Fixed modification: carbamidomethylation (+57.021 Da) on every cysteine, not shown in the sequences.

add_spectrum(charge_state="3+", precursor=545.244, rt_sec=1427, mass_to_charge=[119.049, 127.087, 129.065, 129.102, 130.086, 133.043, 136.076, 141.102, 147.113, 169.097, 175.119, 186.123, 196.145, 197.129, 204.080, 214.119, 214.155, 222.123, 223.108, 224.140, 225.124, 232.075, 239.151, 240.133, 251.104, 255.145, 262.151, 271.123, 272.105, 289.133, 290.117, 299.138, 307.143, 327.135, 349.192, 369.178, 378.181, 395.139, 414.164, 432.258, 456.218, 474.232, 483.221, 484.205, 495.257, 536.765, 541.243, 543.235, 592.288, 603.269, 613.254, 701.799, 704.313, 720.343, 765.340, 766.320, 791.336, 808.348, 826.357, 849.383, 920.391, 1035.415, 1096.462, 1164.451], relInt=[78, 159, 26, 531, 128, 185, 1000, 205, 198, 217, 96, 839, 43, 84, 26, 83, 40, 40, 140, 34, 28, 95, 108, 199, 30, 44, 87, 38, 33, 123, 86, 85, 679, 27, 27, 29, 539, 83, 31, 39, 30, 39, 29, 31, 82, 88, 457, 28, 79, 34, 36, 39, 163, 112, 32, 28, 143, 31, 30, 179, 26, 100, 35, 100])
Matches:
1. NVQKEDESYYACK - confident, 99%
Intensity explained: 71% | Protein: Uncharacterized protein (DPMN_031592, A0A9D4M2L8) | Location: 264-276 | Taxon: Dreissena polymorpha | Observed mass: 1632.710 Da | Stretches of unproven order: N1-V2, Q3-K4
Identified fragments: 147.113 is y1; 307.143 is y2; 378.181 is y3; 541.243 is y4; 271.123 is y4^2; 704.313 is y5; 791.336 is y6; 920.391 is y7; 1035.415 is y8; 1164.451 is y9; 214.119 is b2; 129.102 is y1-H2O; 130.086 is y1-NH3; 289.133 is y2-H2O; 290.117 is y2-NH3; 701.799 is y11-H2O^2; 826.357 is b7-NH3; 186.123 is a2; 204.080 is int. AC-CO; 223.108 is int. SY-CO; 232.075 is int. AC; 251.104 is int. SY; 299.138 is int. YY-CO; 327.135 is int. YY; 395.139 is int. YAC; 414.164 is int. SYY; 133.043 is immonium C(cam); 136.076 is immonium Y

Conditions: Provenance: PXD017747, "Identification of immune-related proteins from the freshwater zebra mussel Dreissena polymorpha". Taxon: Dreissena polymorpha. Protein cleavage by trypsin. Acquisition was done on Q Exactive HF.